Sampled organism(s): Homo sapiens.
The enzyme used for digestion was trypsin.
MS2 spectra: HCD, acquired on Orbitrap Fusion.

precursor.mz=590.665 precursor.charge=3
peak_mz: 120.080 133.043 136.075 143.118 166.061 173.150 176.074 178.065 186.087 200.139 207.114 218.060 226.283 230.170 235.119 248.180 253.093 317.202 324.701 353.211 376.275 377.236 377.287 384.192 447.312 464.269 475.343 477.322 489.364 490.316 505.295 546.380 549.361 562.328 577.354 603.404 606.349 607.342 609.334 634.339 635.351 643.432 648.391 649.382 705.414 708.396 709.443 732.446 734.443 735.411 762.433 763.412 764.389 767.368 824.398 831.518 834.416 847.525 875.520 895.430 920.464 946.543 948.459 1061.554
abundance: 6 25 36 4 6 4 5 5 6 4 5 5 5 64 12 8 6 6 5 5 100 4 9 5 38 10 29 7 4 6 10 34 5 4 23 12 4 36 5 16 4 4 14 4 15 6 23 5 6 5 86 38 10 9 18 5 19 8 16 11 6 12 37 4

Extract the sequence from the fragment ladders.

In neutral form, the 3+ precursor at m/z 590.665 has a mass of 1768.973 Da.

y series, read from the C-terminus, beginning at water plus a proton (19.018):
y1 376.275: +357.257 = K(+229.16)
y2 475.343: +99.068 = V
y3 546.380: +71.037 = A
y4 709.443: +163.063 = Y
Subtract the last y ion from the whole peptide (MH+): 1060.54 = an unread stretch

The b series is read from the N-terminus and starts from a proton (1.007):
b1 377.236: +376.229 = F with the terminal +229.16
b2 505.295: +128.059 = Q
b3 634.339: +129.044 = E
b5 834.416: +200.077 = a gap that fits A + E (order open)
b6 948.459: +114.043 = N
b7 1061.554: +113.095 = L/I

These steps get as far as (tmt)-FQE<gap 200.077>NLYAVK(tmt), leaving the gaps open. Mass does not tell L from I, so L stands for either.

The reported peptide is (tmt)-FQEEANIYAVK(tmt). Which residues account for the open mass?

EA accounts for the 200.077 gap (calc. 200.080).
The peptide's calculated mass is 1768.977 Da.

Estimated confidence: near certain
Assigned peaks:
120.080	immonium F
136.075	immonium Y
230.170	whole tag
376.275	y(1)+
377.236	b(1)+
475.343	y(2)+
505.295	b(2)+
546.380	y(3)+
606.349	a(3)+
634.339	b(3)+
709.443	y(4)+
834.416	b(5)+
920.464	a(6)+
948.459	b(6)+
1061.554	b(7)+